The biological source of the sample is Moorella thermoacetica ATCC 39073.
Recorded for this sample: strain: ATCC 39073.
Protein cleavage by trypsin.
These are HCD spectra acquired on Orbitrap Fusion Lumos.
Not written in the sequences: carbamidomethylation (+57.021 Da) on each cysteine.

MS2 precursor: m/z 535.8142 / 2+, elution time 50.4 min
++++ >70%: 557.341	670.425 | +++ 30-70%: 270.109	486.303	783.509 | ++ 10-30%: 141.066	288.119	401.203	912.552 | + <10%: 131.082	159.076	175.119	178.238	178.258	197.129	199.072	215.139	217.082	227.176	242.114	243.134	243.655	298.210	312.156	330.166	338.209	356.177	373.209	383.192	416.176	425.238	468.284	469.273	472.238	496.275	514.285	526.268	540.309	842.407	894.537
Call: ASELLAPTLR
Estimated confidence: 99%
Formula: C47H83N13O15
Calculated monoisotopic mass: 1069.6132 Da
Share of listed intensity explained: 93%
Bond coverage: 6 of 9
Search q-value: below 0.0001
Matched peaks:
| m/z | ion |
|---|---|
| 670.425 | y6 |
| 557.341 | y5 |
| 486.303 | y4 |
| 783.509 | y7 |
| 270.109 | b3-H2O |
| 288.119 | b3 |
| 401.203 | b4 |
| 912.552 | y8 |
| 141.066 | b2-H2O |
| 159.076 | b2 |
| 330.166 | internal SEL |
| 469.273 | y4-NH3 |
| 243.134 | internal EL |
| 175.119 | y1 |
| 383.192 | b4-H2O |
| 373.209 | a4 |
| 217.082 | internal SE |
| 131.082 | a2 |
| 215.139 | internal TL |
| 199.072 | internal SE-H2O |
| 514.285 | b5 |
| 496.275 | b5-H2O |
| 312.156 | internal SEL-H2O |
| 540.309 | y5-NH3 |
| 227.176 | internal LL |
| 894.537 | y8-H2O |
| 197.129 | internal TL-H2O |
| 298.210 | internal LLA |